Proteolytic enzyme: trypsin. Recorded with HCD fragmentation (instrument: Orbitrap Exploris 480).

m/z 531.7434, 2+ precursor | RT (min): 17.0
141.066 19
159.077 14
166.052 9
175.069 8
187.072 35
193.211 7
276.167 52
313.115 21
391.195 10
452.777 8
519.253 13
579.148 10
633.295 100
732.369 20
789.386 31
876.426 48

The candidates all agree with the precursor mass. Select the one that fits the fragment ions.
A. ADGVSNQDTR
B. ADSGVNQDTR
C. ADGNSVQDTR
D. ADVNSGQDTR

The answer is B, ADSGVNQDTR.

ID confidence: almost certain, 99%
What each peak is: 633.30 (y5); 276.17 (y2); 876.43 (y8); 187.07 (b2); 789.39 (y7); 313.12 (b4-H2O); 732.37 (y6); 159.08 (a2); 519.25 (y4); 391.20 (y3)